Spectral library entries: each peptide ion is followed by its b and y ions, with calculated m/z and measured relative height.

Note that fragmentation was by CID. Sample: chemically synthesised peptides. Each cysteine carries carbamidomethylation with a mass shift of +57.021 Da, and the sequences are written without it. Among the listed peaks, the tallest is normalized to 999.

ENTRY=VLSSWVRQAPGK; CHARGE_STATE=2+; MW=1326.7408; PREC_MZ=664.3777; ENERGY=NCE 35
pic 204.134 intensité 24 <y2>
pic 213.160 intensité 47 <b2>
pic 300.192 intensité 35 <b3>
pic 301.187 intensité 494 <y3>
pic 372.224 intensité 59 <y4>
pic 471.269 intensité 47 <y8++>
pic 500.283 intensité 47 <y5>
pic 514.785 intensité 165 <y9++>
pic 558.301 intensité 470 <y10++>
pic 562.814 intensité 24 <b10++>
pic 573.303 intensité 35 <b5>
pic 591.325 intensité 24 <b11++>
pic 614.844 intensité 212 <y11++>
pic 656.384 intensité 611 <y6>
pic 755.452 intensité 259 <y7>
pic 828.473 intensité 94 <b7>
pic 941.532 intensité 129 <y8>
pic 956.531 intensité 118 <b8>
pic 1027.568 intensité 999 <b9>
pic 1028.564 intensité 564 <y9>
pic 1115.596 intensité 282 <y10>
pic 1181.643 intensité 82 <b11>

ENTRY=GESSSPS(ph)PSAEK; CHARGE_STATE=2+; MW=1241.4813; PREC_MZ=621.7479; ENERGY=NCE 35
pic 187.071 intensité 40 <b2>
pic 274.103 intensité 120 <b3>
pic 276.155 intensité 70 <y2>
pic 347.193 intensité 30 <y3>
pic 361.135 intensité 20 <b4>
pic 398.168 intensité 50 <y7++>
pic 434.225 intensité 10 <y4>
pic 441.684 intensité 30 <y8++>
pic 448.167 intensité 180 <b5>
pic 485.200 intensité 10 <y9++>
pic 528.716 intensité 250 <y10++>
pic 531.277 intensité 140 <y5>
pic 545.220 intensité 50 <b6>
pic 593.237 intensité 10 <y11++>
pic 698.276 intensité 80 <y6>
pic 712.219 intensité 30 <b7>
pic 795.328 intensité 999 <y7>
pic 882.360 intensité 180 <y8>
pic 896.303 intensité 10 <b9>
pic 967.340 intensité 30 <b10>
pic 969.392 intensité 120 <y9>
pic 1056.425 intensité 110 <y10>
pic 1096.383 intensité 80 <b11>

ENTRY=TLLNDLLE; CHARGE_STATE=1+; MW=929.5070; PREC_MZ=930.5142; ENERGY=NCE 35
pic 328.223 intensité 20 <b3>
pic 442.266 intensité 30 <b4>
pic 489.255 intensité 10 <y4>
pic 557.293 intensité 220 <b5>
pic 603.298 intensité 80 <y5>
pic 670.377 intensité 659 <b6>
pic 716.383 intensité 220 <y6>
pic 783.461 intensité 999 <b7>

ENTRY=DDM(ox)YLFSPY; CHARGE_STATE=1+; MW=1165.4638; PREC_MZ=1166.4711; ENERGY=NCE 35
pic 513.234 intensité 10 <y4>
pic 541.160 intensité 20 <b4>
pic 626.318 intensité 40 <y5>
pic 654.244 intensité 110 <b5>
pic 789.382 intensité 20 <y6>
pic 801.312 intensité 350 <b6>
pic 888.344 intensité 999 <b7>
pic 936.417 intensité 10 <y7>
pic 985.397 intensité 100 <b8>

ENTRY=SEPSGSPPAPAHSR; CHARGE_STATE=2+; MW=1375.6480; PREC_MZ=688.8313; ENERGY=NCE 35
pic 262.151 intensité 10 <y2>
pic 399.210 intensité 10 <y3>
pic 416.725 intensité 140 <y8++>
pic 488.752 intensité 10 <y10++>
pic 545.220 intensité 100 <b6>
pic 567.300 intensité 110 <y5>
pic 580.794 intensité 999 <y12++>
pic 735.390 intensité 50 <y7>
pic 810.363 intensité 40 <b9>
pic 832.442 intensité 490 <y8>
pic 919.474 intensité 30 <y9>
pic 976.496 intensité 30 <y10>
pic 1115.512 intensité 10 <b12>
pic 1160.581 intensité 20 <y12>

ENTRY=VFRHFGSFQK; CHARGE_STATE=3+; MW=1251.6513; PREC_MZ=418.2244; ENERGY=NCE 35
pic 147.113 intensité 200 <y1>
pic 202.126 intensité 20 <b3++>
pic 247.144 intensité 70 <b2>
pic 255.140 intensité 20 <y4++>
pic 270.656 intensité 240 <b4++>
pic 275.171 intensité 60 <y2>
pic 344.190 intensité 470 <b5++>
pic 357.184 intensité 599 <y6++>
pic 372.701 intensité 230 <b6++>
pic 403.245 intensité 200 <b3>
pic 422.240 intensité 30 <y3>
pic 425.714 intensité 40 <y7++>
pic 489.751 intensité 300 <b8++>
pic 503.764 intensité 470 <y8++>
pic 509.272 intensité 340 <y4>
pic 540.304 intensité 999 <b4>
pic 553.780 intensité 659 <b9++>
pic 566.293 intensité 719 <y5>
pic 577.299 intensité 909 <y9++>
pic 687.373 intensité 60 <b5>
pic 713.362 intensité 190 <y6>
pic 744.394 intensité 30 <b6>
pic 831.426 intensité 20 <b7>
pic 978.494 intensité 60 <b8>

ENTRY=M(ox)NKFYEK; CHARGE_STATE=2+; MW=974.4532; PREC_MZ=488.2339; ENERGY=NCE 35
pic 147.113 intensité 172 <y1>
pic 262.086 intensité 172 <b2>
pic 276.155 intensité 207 <y2>
pic 357.695 intensité 69 <y5++>
pic 390.181 intensité 103 <b3>
pic 414.716 intensité 207 <y6++>
pic 439.219 intensité 551 <y3>
pic 537.249 intensité 172 <b4>
pic 586.287 intensité 999 <y4>
pic 700.312 intensité 241 <b5>
pic 714.382 intensité 413 <y5>
pic 828.425 intensité 241 <y6>
pic 829.355 intensité 896 <b6>